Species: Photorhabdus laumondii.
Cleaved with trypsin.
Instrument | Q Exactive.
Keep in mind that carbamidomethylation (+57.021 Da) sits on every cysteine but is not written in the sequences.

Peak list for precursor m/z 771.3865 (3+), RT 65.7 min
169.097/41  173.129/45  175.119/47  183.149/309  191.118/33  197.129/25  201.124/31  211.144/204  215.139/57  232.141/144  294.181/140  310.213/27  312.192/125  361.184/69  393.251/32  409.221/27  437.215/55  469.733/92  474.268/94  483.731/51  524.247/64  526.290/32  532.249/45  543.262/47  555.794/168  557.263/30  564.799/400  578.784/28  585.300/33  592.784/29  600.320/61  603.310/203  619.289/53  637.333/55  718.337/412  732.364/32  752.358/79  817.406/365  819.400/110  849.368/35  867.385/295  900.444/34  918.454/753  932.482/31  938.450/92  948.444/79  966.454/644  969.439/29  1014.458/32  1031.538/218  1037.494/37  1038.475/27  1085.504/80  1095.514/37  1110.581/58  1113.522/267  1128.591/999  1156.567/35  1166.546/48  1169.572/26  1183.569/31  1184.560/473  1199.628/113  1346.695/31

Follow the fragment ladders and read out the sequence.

Taking the precursor at m/z 771.3865 with its charge of 3+, we get a neutral mass of 2311.138 Da.

In the y series, reading runs from the C-terminus and begins at water plus a proton (19.018):
y1 175.119: +156.101 = R
y2 232.141: +57.022 = G
y3 361.184: +129.043 = E
y4 474.268: +113.084 = L/I
y5 603.310: +129.042 = E
y6 718.337: +115.027 = D
y7 817.406: +99.069 = V
y8 918.454: +101.048 = T
y9 1031.538: +113.084 = L/I
y10 1128.591: +97.053 = P
y11 1199.628: +71.037 = A
y12 1346.695: +147.067 = F
What remains between the final y ion and the whole peptide (MH+)? 965.45 = an unassigned stretch

With a proton (1.007) as the starting point, the b ladder from the N-terminus reads:
b ion 437.215: +436.208 = an unassigned stretch
b ion 524.247: +87.032 = S
b ion 637.333: +113.086 = L/I
b ion 752.358: +115.025 = D
b ion 867.385: +115.027 = D
b ion 966.454: +99.069 = V
b ion 1113.522: +147.068 = F
b ion 1184.560: +71.038 = A

Partial sequence: {436.208}SLDDVFAPLTVDELEGR. Each L may be isoleucine.

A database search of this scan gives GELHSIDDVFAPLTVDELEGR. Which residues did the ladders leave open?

The gap of 436.208 is GELH, calculated 436.207.
The whole peptide comes to 2311.133 Da, against 2311.138 measured.

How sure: very high, 99%
Peaks accounted for:
169.10 → internal AP
173.13 → internal SI-CO
175.12 → y1+
183.15 → internal PL-CO
197.13 → internal LT-H2O
201.12 → internal SI
211.14 → internal PL
215.14 → internal LT
232.14 → y2+
294.18 → internal PLT-H2O
312.19 → internal PLT
361.18 → y3+
409.22 → a4+
437.22 → b4+
474.27 → y4+
483.73 → b9++
524.25 → b5+
526.29 → internal PLTVD
555.79 → y10-H2O++
557.26 → b10++
564.80 → y10++
585.30 → y5-H2O+
592.78 → b11++
600.32 → y11++
603.31 → y5+
637.33 → b6+
718.34 → y6+
752.36 → b7+
817.41 → y7+
849.37 → b8-H2O+
867.39 → b8+
900.44 → y8-H2O+
918.45 → y8+
938.45 → a9+
948.44 → b9-H2O+
966.45 → b9+
1031.54 → y9+
1095.51 → b10-H2O+
1110.58 → y10-H2O+
1113.52 → b10+
1128.59 → y10+
1156.57 → prec++
1166.55 → b11-H2O+
1184.56 → b11+
1199.63 → y11+
1346.70 → y12+